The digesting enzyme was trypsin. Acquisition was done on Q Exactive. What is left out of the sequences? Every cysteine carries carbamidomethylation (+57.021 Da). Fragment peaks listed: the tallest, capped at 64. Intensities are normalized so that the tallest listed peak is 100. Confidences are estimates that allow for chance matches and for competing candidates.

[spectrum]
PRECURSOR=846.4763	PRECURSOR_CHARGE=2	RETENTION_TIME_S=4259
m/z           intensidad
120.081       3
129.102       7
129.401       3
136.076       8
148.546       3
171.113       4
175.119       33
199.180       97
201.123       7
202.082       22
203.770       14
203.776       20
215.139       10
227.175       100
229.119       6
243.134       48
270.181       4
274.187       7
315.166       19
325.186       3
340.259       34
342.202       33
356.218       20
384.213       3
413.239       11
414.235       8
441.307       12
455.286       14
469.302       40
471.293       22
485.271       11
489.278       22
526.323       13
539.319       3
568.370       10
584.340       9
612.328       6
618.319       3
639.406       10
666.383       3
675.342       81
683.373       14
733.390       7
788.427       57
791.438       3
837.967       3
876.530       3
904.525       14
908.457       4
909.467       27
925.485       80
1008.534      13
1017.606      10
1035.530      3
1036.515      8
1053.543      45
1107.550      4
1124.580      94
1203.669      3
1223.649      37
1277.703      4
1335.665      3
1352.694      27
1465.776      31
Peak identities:
ion	m/z
y(1)+	175.119
y(2)+	274.187
y(4)+	489.278
y(5)+	618.319
y(6)+	675.342
y(7)+	788.427
y(8)+	925.485
y(9)+	1053.543
y(10)+	1124.580
y(11)+	1223.649
y(11)++	612.328
y(12)+	1352.694
y(13)+	1465.776
y(13)++	733.390
b(2)+	227.175
b(3)+	340.259
b(4)+	469.302
b(5)+	568.370
b(6)+	639.406
b(8)+	904.525
b(9)+	1017.606
b(11)+	1203.669
y(8)-NH3+	908.457
y(9)-H2O+	1035.530
y(9)-NH3+	1036.515
y(10)-NH3+	1107.550
y(12)-NH3+	1335.665
a(2)+	199.180
a(4)+	441.307
a(8)+	876.530
parent-NH3++	837.967
internal-VA	171.113
internal-TV	201.123
internal-LE-CO	215.139
internal-EV	229.119
internal-LE	243.134
internal-NTV	315.166
internal-LEV	342.202
internal-ILE	356.218
internal-LEVA	413.239
internal-ILEV	455.286
Potential peptides:
1. LILEVAQHLGENTVR (confidence 99%)
Mods: none
Mass error: +0.8 ppm